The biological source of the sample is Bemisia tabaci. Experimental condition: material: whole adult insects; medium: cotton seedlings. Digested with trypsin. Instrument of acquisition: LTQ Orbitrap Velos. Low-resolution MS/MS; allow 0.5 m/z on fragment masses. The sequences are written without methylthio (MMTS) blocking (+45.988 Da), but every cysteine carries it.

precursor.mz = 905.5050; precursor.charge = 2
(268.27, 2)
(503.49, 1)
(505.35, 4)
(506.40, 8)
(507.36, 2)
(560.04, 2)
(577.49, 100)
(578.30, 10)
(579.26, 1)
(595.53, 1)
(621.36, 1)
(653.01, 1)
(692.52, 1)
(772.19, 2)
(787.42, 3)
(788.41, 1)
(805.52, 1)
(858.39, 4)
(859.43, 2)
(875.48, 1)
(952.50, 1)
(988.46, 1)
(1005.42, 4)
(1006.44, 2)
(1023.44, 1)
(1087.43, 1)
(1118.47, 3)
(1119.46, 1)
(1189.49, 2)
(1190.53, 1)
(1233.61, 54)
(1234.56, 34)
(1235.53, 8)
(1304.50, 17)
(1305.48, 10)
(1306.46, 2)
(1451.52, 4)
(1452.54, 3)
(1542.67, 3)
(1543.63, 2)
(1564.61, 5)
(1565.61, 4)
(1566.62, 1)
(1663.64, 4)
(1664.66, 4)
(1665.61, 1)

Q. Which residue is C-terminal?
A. That is lysine (K).

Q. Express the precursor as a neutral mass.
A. 1808.995 Da. Working: subtract the proton mass 1.00728 from the m/z, then multiply by 2.

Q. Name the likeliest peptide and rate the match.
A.
- [Gln->pyro-Glu]-QRPPDPIAFLADFLVK (prob. 0.90)

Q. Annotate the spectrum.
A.
506.40 y4+
1233.61 y11+
1542.67 y14+
268.27 b2+
577.49 b5+
858.39 b8+
1189.49 b11+
1304.50 b12+
1451.52 b13+
1564.61 b14+
1663.64 b15+
560.04 b5-NH3+
507.36 y4+ M+1
578.30 b5+ M+1
859.43 b8+ M+1
1190.53 b11+ M+1
1234.56 y11+ M+1
1305.48 b12+ M+1
1452.54 b13+ M+1
1543.63 y14+ M+1
1565.61 b14+ M+1
1664.66 b15+ M+1

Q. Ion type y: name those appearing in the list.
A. y4, y11 and y14.

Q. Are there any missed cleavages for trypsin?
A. Zero missed sites.

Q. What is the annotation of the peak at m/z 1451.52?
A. m/z 1451.52 is identified as b13+, representing the first 13 residues (QRPPDPIAFLADF), charge 1+.

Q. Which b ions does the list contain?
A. b2, b5, b8, b11, b12, b13, b14 and b15.